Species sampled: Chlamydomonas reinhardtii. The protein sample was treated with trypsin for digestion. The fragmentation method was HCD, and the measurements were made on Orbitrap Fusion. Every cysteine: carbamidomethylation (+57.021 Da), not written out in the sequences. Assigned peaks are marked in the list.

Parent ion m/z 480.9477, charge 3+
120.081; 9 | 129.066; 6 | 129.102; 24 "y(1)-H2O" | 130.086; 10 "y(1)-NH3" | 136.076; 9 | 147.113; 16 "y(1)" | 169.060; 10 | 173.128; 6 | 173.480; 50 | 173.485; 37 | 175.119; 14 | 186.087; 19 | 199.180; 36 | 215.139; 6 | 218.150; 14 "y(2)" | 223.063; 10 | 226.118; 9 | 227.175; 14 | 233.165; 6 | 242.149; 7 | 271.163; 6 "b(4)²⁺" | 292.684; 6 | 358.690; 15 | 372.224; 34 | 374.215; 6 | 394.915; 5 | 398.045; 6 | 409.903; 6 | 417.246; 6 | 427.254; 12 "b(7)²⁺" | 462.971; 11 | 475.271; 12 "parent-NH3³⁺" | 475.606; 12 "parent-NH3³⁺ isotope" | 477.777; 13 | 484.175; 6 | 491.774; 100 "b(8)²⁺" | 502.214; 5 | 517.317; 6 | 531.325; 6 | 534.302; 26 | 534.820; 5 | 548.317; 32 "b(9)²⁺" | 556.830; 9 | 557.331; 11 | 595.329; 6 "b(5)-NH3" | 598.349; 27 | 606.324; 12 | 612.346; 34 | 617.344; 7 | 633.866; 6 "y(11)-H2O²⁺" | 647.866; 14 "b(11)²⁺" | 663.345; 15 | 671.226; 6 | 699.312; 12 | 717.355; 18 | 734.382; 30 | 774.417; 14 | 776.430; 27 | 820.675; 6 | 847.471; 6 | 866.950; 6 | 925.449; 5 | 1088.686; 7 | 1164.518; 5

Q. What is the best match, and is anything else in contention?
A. RRVEALQELQAK
How sure: 0.99

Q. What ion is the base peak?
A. The ion b(8)²⁺ accounts for m/z 491.774: the first 8 residues (RRVEALQE), charge 2+.

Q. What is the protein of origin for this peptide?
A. Uncharacterized protein (CHLRE_09g416350v5, A8J513), residues 36 to 47.

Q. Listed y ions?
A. y1 and y2.

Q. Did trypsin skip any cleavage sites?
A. Missed sites: 2, after R1 and R2.